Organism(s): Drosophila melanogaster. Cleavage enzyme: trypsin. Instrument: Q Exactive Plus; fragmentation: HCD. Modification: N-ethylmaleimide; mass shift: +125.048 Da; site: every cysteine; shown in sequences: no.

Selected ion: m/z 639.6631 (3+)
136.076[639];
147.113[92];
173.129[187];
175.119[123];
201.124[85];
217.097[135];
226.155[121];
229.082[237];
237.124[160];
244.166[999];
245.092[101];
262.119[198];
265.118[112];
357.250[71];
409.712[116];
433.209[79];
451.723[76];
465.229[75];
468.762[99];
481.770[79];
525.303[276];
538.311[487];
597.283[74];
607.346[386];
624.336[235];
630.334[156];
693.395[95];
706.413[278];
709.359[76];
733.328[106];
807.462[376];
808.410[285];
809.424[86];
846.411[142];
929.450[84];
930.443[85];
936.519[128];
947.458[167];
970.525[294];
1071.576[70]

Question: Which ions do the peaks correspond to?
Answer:
y2: 244.166
Y immonium: 136.076
y5: 607.346
y7: 807.462
y8: 970.525
y6: 706.413
b2: 262.119
int(TV-CO): 173.129
b8: 947.458
int(TY-CO): 237.124
b7: 846.411
y2-H2O: 226.155
int(TY): 265.118
b6: 733.328
b2-NH3: 245.092
y1: 147.113
int(TV): 201.124
b8-H2O: 929.450
b8-H2O 2+: 465.229
b10-H2O 2+: 597.283
y3: 357.250
y9: 1071.576

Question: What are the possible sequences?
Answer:
- FNNDKNLTYTVSYIPK | 0.99

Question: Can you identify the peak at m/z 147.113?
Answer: At m/z 147.113 the ion is y1, which denotes the last residue (K), charge 1+.

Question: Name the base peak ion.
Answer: m/z 244.166 is assigned as y2, that is, the last 2 residues (PK), charge 1+.